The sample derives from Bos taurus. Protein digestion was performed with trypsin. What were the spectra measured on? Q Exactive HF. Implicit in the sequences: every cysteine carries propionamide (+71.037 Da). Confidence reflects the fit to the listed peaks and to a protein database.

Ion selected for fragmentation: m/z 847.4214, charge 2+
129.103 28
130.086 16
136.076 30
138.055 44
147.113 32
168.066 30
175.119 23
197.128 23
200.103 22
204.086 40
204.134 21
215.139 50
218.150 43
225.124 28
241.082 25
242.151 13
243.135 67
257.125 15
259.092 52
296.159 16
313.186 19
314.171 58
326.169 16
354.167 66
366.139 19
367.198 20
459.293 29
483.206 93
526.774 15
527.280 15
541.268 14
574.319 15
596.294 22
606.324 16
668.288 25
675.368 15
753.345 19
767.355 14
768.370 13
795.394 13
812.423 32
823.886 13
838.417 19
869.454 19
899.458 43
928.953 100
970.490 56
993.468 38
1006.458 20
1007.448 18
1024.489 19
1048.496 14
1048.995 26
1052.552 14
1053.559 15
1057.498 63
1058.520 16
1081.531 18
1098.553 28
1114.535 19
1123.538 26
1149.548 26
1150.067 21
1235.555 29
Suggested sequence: (pyro)-QLEELQASHTDLQAK
How sure: very high, 99%
Mods: cyclisation to pyroglutamate on the N-terminus
Elemental formula: C72H116N20O27
Calculated mass: 1692.8319 Da
Precursor error: -2.1 ppm
Explained intensity: 39%
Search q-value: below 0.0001
Protein: Coiled-coil domain-containing protein 93 (CCDC93, A0AAA9RRF6)
Order not fixed by the main ion series: Q1-L2, L12-Q13
Identified fragments:
129.103 28 y1-H2O
130.086 16 y1-NH3
136.076 30 unassigned
138.055 44 unassigned
147.113 32 y1
168.066 30 unassigned
175.119 23 unassigned
197.128 23 a2
200.103 22 unassigned
204.086 40 unassigned
204.134 21 unassigned
215.139 50 unassigned
218.150 43 y2
225.124 28 b2
241.082 25 unassigned
242.151 13 unassigned
243.135 67 unassigned
257.125 15 unassigned
259.092 52 unassigned
296.159 16 unassigned
313.186 19 int(LQA)
314.171 58 unassigned
326.169 16 a3
354.167 66 b3
366.139 19 unassigned
367.198 20 unassigned
459.293 29 y4
483.206 93 b4
526.774 15 unassigned
527.280 15 unassigned
541.268 14 y10-NH3^2
574.319 15 y5
596.294 22 b5
606.324 16 y11^2
668.288 25 unassigned
675.368 15 y6
753.345 19 unassigned
767.355 14 unassigned
768.370 13 unassigned
795.394 13 b7
812.423 32 y7
823.886 13 unassigned
838.417 19 prec-H2O^2
869.454 19 unassigned
899.458 43 y8
928.953 100 unassigned
970.490 56 y9
993.468 38 unassigned
1006.458 20 unassigned
1007.448 18 unassigned
1024.489 19 unassigned
1048.496 14 unassigned
1048.995 26 unassigned
1052.552 14 unassigned
1053.559 15 unassigned
1057.498 63 unassigned
1058.520 16 unassigned
1081.531 18 y10-NH3
1098.553 28 y10
1114.535 19 unassigned
1123.538 26 unassigned
1149.548 26 unassigned
1150.067 21 unassigned
1235.555 29 b11
Another precursor seems to contribute: ELAQQVQQVADDYGK, charge 2, m/z 846.42; its peaks: y2 204.134, b2 243.135, b3 314.171, y3 367.198, y6 668.288, y7 767.355